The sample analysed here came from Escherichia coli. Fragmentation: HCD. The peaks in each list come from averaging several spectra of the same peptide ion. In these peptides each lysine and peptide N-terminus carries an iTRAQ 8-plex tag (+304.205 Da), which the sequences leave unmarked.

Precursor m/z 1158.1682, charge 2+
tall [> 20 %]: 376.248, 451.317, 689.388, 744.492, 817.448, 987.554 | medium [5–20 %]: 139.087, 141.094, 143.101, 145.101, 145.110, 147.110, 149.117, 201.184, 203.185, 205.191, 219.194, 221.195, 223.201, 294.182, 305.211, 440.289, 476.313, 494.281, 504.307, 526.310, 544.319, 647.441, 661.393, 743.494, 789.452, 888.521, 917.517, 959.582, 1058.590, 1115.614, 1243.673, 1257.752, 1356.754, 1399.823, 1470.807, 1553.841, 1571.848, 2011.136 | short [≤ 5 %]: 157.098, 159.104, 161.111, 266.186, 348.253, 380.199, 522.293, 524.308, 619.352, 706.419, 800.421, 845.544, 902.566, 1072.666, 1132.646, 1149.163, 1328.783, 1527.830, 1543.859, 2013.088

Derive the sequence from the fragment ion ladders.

The uncharged mass of the precursor at m/z 1158.1682 (2+) is 2314.322 Da.

y ions: C-terminus first, starting mass water plus a proton (19.018):
y1 451.317: +432.299 = K(+304.21)
y3 647.441: +196.124 = tentatively P + V, order unknown
y4 744.492: +97.051 = P
y5 845.544: +101.052 = T
y6 902.566: +57.022 = G
y7 959.582: +57.016 = G
y8 1072.666: +113.084 = L/I
y10 1257.752: +185.086 = tentatively A + N, or G + Q, order unknown
y11 1328.783: +71.031 = A
y12 1399.823: +71.040 = A
What remains between the final y ion and the whole peptide (MH+)? 915.51 = an unassigned stretch

b ladder (N-terminus first), start = proton (1.007):
b1 376.248: +375.241 = A with the terminal +304.21
b2 504.307: +128.059 = Q
b4 689.388: +185.081 = tentatively A + N, or G + Q, order unknown
b5 817.448: +128.060 = Q
b7 987.554: +170.106 = tentatively A + V, or G + L/I, order unknown
b8 1058.590: +71.036 = A
b9 1115.614: +57.024 = G
b10 1243.673: +128.059 = Q
b11 1356.754: +113.081 = L/I
b(n) 1470.807: +114.053 = a gap consistent with N, or G + G
b(n) 1571.848: +101.041 = T

Given the precursor mass, the b ion at 817.448 and the y ion at 1399.823 break bonds that are 99.07 apart: V

Together the steps give AQ{185.081}QVAAGQLGGTP{196.124}K, with each open stretch written as its mass. L = Leu or Ile.

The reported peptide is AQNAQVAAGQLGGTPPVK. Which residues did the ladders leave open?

NA weighs 185.080, for the gap of 185.081.
PV weighs 196.121, for the gap of 196.124.
Whole peptide: calculated 2314.322 Da, measured 2314.322.

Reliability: 0.99
Fragment ions: 294.182 (int. PPV), 305.211 (intact tag), 348.253 (a1), 376.248 (b1), 451.317 (y1), 476.313 (a2), 504.307 (b2), 647.441 (y3), 661.393 (a4), 689.388 (b4), 744.492 (y4), 789.452 (a5), 800.421 (b5-NH3), 817.448 (b5), 845.544 (y5), 902.566 (y6), 959.582 (y7), 987.554 (b7), 1058.590 (b8), 1072.666 (y8), 1115.614 (b9), 1149.163 (parent-H2O(2+)), 1243.673 (b10), 1257.752 (y10), 1328.783 (y11), 1356.754 (b11), 1399.823 (y12), 1470.807 (b13), 1543.859 (a14), 1553.841 (b14-H2O), 1571.848 (b14)